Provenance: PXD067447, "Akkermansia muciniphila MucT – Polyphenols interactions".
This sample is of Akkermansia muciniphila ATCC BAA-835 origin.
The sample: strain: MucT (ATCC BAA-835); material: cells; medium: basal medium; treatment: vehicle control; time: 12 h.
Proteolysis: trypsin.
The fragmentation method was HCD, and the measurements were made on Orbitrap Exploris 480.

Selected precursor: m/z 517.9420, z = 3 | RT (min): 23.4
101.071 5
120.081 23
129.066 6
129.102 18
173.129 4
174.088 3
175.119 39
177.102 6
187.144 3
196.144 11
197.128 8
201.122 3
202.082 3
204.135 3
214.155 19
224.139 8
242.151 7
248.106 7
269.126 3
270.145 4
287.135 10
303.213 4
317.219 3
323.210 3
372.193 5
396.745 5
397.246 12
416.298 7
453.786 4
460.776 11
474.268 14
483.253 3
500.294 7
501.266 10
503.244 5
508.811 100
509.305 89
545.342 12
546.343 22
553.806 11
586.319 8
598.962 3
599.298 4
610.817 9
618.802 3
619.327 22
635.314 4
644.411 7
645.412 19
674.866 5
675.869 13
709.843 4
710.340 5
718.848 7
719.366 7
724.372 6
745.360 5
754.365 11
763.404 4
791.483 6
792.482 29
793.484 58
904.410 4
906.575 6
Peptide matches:
1) NSLMADIPREHIR, secure, 99%
PTMs: none | Matched intensity: 15% | Bond coverage: 6 of 12 | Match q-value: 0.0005 | Precursor neutral mass: 1550.804 Da | Stretches of unproven order: N1-S2, A5-D6, P8-I12
Fragment assignments: y1 (175.119), y10++ (619.327), y11++ (675.869), y7++ (460.776), y9++ (553.806), y10-NH3++ (610.817), b7 (745.360), a2 (174.088), b2 (202.082)
Likely interfering peptide: QLFVELKR (2+, m/z 516.82): b2 (242.151), y2 (303.213), y3 (416.298), y4 (545.342), y5 (644.411), y6 (791.483)